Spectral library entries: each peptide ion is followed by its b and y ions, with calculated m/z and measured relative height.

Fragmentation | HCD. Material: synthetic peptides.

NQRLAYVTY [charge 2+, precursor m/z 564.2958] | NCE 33
1) [746.394, 100] [b6]
2) [283.129, 86] [y2]
3) [845.463, 75] [b7]
4) [182.081, 74] [y1]
5) [583.331, 40] [b5]
6) [946.510, 17] [b8]
7) [399.210, 10] [b3]
8) [473.759, 7] [b8^2]
9) [729.382, 7] [y6]
10) [373.701, 6] [b6^2]
11) [512.294, 6] [b4]
12) [292.169, 4] [b5^2]
13) [885.483, 4] [y7]
14) [243.109, 3] [b2]
15) [423.235, 1] [b7^2]

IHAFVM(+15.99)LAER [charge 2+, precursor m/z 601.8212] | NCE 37
1) [251.150, 100] [b2]
2) [322.187, 38] [b3]
3) [175.119, 34] [y1]
4) [952.492, 31] [y8]
5) [881.455, 20] [y7]
6) [545.279, 16] [y9^2]
7) [488.283, 8] [y4]
8) [734.387, 8] [y6]
9) [375.199, 5] [y3]
10) [635.318, 5] [y5]
11) [469.256, 3] [b4]

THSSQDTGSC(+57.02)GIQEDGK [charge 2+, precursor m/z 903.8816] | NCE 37
1) [239.114, 100] [b2]
2) [204.134, 26] [y2]
3) [326.146, 24] [b3]
4) [576.262, 16] [y5]
5) [746.368, 15] [y7]
6) [319.161, 14] [y3]
7) [448.204, 14] [y4]
8) [656.263, 7] [b6]
9) [1050.452, 7] [y10]
10) [1118.417, 6] [b11]
11) [1151.500, 6] [y11]
12) [541.237, 5] [b5]
13) [906.399, 5] [y8]
14) [1568.649, 5] [y15]
15) [147.113, 4] [y1]
16) [689.346, 4] [y6]

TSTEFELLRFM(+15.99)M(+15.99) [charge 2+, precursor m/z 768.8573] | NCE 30
1) [616.258, 100] [y4]
2) [1118.537, 92] [y8]
3) [729.342, 84] [y5]
4) [971.469, 78] [y7]
5) [842.426, 75] [y6]
6) [1077.557, 38] [b9]
7) [313.089, 37] [y2]
8) [460.157, 37] [y3]
9) [189.087, 32] [b2]
10) [166.053, 29] [y1]
11) [419.177, 27] [b4]
12) [1247.580, 27] [y9]
13) [1224.626, 13] [b10]
14) [1348.628, 11] [y10]
15) [1371.661, 11] [b11]
16) [566.246, 9] [b5]
17) [290.135, 8] [b3]
18) [695.288, 8] [b6]
19) [808.372, 6] [b7]
20) [559.772, 4] [y8^2]
21) [421.717, 3] [y6^2]

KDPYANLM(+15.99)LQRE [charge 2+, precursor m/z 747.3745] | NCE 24
1) [625.814, 100] [y10^2]
2) [244.129, 33] [b2]
3) [1250.620, 30] [y10]
4) [683.327, 25] [y11^2]
5) [919.467, 13] [y7]
6) [673.848, 11] [b11^2]
7) [990.504, 11] [y8]
8) [692.340, 9] [y5]
9) [1365.647, 8] [y11]
10) [304.162, 6] [y2]
11) [575.282, 6] [b5]
12) [432.220, 5] [y3]
13) [504.245, 5] [b4]
14) [545.304, 5] [y4]
15) [805.424, 4] [y6]
16) [1153.567, 4] [y9]
17) [577.287, 3] [y9^2]
18) [802.409, 3] [b7]
19) [1190.587, 1] [b10]

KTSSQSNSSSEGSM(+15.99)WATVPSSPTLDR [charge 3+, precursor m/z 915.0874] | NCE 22
1) [872.447, 100] [y8]
2) [436.727, 15] [y8^2]
3) [936.407, 15] [b18^2]
4) [1072.563, 14] [y10]
5) [836.349, 10] [b16^2]
6) [886.873, 10] [b17^2]
7) [971.516, 8] [y9]
8) [800.831, 6] [b15^2]
9) [1143.600, 5] [y11]
10) [601.330, 3] [y5]
11) [486.261, 2] [y9^2]
12) [707.791, 2] [b14^2]
13) [775.394, 2] [y7]
14) [1123.486, 2] [b11]
15) [1414.575, 2] [b14]
16) [1871.808, 2] [b18]
17) [159.095, 1] [b3^2]
18) [532.273, 1] [b5]
19) [688.362, 1] [y6]
20) [733.348, 1] [b7]
21) [820.380, 1] [b8]
22) [907.412, 1] [b9]
23) [1329.680, 1] [y12]

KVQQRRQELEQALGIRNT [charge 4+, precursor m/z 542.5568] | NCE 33
1) [560.315, 100] [y5]
2) [747.910, 56] [b12^2]
3) [712.392, 44] [b11^2]
4) [648.363, 36] [b10^2]
5) [475.264, 28] [b11^3]
6) [673.399, 24] [y6]
7) [503.294, 10] [y4]
8) [390.210, 8] [y3]
9) [432.577, 7] [b10^3]
10) [498.943, 7] [b12^3]
11) [744.436, 7] [y7]
12) [337.203, 5] [y6^2]
13) [527.299, 4] [b8^2]
14) [120.066, 3] [y1]
15) [280.661, 2] [y5^2]
16) [583.841, 2] [b9^2]
17) [680.375, 2] [y17^3]
18) [683.387, 2] [b17^3]
19) [804.452, 2] [b13^2]
20) [832.963, 2] [b14^2]
21) [647.352, 1] [y16^3]

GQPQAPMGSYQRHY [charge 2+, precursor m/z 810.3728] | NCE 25
1) [717.833, 100] [y12^2]
2) [1138.510, 30] [y9]
3) [482.236, 9] [b5]
4) [1209.547, 7] [y10]
5) [719.836, 6] [b13^2]
6) [186.087, 5] [b2]
7) [1434.658, 5] [y12]
8) [605.277, 4] [y10^2]
9) [569.759, 2] [y9^2]
10) [910.417, 2] [y7]
11) [319.140, 1] [y2]
12) [411.199, 1] [b4]
13) [669.306, 1] [y11^2]
14) [1337.606, 1] [y11]

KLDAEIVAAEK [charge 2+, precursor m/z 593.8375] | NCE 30
1) [945.489, 100] [y9]
2) [1058.573, 59] [y10]
3) [830.462, 31] [y8]
4) [147.113, 25] [y1]
5) [418.230, 24] [y4]
6) [759.425, 16] [y7]
7) [517.298, 15] [y5]
8) [276.155, 14] [y2]
9) [347.193, 14] [y3]
10) [670.377, 14] [b6]
11) [840.483, 14] [b8]
12) [911.520, 14] [b9]
13) [357.213, 13] [b3]
14) [630.382, 13] [y6]
15) [242.186, 12] [b2]
16) [769.445, 12] [b7]
17) [1040.562, 12] [b10]
18) [420.745, 5] [b8^2]
19) [557.293, 5] [b5]
20) [385.226, 3] [b7^2]
21) [428.250, 3] [b4]

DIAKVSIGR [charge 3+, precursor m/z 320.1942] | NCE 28
1) [531.325, 100] [y5]
2) [432.257, 58] [y4]
3) [232.140, 24] [y2]
4) [365.732, 19] [y7^2]
5) [330.214, 16] [y6^2]
6) [345.224, 12] [y3]
7) [175.119, 6] [y1]
8) [229.118, 5] [b2]
9) [422.274, 2] [y8^2]
10) [614.351, 2] [b6]
11) [659.420, 2] [y6]
12) [527.319, 1] [b5]